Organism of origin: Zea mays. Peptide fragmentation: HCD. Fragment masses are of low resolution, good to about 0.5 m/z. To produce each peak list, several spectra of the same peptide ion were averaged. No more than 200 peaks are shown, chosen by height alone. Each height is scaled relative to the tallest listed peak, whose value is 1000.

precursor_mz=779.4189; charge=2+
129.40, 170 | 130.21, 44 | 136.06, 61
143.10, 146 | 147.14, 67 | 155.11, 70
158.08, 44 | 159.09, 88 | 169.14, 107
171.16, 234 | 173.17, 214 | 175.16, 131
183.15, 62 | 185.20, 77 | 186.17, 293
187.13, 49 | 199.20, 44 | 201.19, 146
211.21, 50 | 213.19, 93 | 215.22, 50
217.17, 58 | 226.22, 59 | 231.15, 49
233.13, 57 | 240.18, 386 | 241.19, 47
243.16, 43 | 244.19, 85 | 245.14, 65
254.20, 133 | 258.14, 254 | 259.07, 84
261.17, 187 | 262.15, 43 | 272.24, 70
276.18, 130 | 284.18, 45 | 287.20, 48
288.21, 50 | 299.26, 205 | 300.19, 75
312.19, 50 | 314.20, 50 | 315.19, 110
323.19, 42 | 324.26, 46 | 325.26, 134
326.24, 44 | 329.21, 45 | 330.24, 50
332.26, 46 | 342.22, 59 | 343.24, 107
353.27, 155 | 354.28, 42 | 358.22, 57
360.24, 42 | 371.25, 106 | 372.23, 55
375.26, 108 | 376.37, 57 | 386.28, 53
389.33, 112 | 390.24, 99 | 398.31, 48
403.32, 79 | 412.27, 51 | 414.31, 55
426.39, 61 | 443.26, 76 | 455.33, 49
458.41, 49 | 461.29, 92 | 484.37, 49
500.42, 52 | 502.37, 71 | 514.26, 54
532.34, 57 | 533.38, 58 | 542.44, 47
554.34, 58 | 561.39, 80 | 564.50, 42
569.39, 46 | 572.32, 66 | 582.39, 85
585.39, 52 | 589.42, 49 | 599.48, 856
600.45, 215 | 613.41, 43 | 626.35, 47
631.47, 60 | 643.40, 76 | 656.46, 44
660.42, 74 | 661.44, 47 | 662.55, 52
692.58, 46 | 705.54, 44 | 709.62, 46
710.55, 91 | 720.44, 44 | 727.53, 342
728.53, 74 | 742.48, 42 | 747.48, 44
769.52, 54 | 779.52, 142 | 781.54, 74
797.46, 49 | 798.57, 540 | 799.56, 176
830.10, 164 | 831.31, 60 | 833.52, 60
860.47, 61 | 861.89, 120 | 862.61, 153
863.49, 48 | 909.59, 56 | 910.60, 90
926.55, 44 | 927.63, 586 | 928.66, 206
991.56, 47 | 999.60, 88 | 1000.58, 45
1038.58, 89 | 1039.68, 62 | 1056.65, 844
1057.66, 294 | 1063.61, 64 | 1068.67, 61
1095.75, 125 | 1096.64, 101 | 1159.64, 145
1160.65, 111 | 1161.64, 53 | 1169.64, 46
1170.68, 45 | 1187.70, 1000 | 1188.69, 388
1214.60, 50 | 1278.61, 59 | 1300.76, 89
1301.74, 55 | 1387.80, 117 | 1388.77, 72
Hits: {"VASIMEEAQPLLTR": "high, 99%"}
Modifications: none
Chemical formula: C67H116N18O22S
Calculated mass: 1556.8232 Da
Share of listed intensity explained: 50%
Bonds covered: 11 of 13
Assigned peaks: 143.10 (a2); 171.16 (b2); 175.16 (y1); 240.18 (b3-H2O); 258.14 (b3); 276.18 (y2); 343.24 (a4); 353.27 (b4-H2O); 354.28 (b4-H2O iso1); 371.25 (b4); 389.33 (y3); 582.39 (y5-NH3); 599.48 (y5); 600.45 (y5 iso1); 613.41 (b6-H2O); 631.47 (b6); 710.55 (y6-NH3); 727.53 (y6); 728.53 (y6 iso1); 742.48 (b7-H2O); 781.54 (y7-NH3); 798.57 (y7); 799.56 (y7 iso1); 909.59 (y8-H2O); 910.60 (y8-NH3); 927.63 (y8); 928.66 (y8 iso1); 1038.58 (b10-H2O); 1056.65 (y9); 1057.66 (y9 iso1); 1187.70 (y10); 1188.69 (y10 iso1); 1300.76 (y11); 1301.74 (y11 iso1); 1387.80 (y12); 1388.77 (y12 iso1)